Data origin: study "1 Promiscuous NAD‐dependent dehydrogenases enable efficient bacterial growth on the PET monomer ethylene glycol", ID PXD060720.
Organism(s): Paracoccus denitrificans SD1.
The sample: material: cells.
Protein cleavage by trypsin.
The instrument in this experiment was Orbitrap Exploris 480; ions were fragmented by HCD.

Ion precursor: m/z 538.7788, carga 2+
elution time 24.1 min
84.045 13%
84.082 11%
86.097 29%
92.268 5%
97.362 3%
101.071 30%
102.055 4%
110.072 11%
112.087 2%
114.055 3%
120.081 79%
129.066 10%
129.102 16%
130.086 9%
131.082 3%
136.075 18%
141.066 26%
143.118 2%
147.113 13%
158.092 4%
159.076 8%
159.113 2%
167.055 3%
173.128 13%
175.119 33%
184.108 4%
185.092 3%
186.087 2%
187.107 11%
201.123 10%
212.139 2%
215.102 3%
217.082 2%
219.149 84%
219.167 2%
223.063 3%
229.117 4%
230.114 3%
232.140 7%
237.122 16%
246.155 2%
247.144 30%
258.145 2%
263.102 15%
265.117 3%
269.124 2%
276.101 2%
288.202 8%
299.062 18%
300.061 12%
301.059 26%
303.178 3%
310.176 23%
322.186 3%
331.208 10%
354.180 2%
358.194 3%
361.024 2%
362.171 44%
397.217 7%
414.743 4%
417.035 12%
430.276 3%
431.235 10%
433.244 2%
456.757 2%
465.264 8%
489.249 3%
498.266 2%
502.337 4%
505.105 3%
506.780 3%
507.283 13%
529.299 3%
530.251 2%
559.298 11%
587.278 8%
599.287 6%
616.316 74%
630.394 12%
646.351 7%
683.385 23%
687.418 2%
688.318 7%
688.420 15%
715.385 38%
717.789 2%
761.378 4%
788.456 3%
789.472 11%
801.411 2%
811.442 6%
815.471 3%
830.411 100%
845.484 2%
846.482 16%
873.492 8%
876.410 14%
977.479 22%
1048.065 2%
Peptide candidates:
#1 VFDVGQQQR (prob. 99%)
Modified residues: none
Chemical formula: C46H73N15O15
Monoisotopic mass: 1075.5411 Da
Backbone bonds with an ion: 8 of 8
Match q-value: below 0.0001
Source protein: Nicotinate phosphoribosyltransferase (pncB, A1B0C0)
Order not shown by the fragments: none
Peak labels: {"84.05": "Imm-Q-NH3", "101.07": "Imm-Q", "112.09": "Imm-R-NH3", "120.08": "Imm-F", "158.09": "y1-NH3", "175.12": "y1", "186.09": "internal-GQ", "187.11": "internal-DV-CO", "215.10": "internal-DV", "219.15": "a2", "247.14": "b2", "263.10": "internal-FD", "303.18": "y2", "358.19": "y6++", "362.17": "b3", "431.24": "y3", "559.30": "y4", "599.29": "y5-NH3", "616.32": "y5", "715.39": "y6", "830.41": "y7", "977.48": "y8"}
Likely co-fragmented peptide: GATGTGQTLIR (2+), giving b2 129.07, b3 230.11, y2 288.20, y4 502.34, y5 630.39, y6 687.42, y8 845.48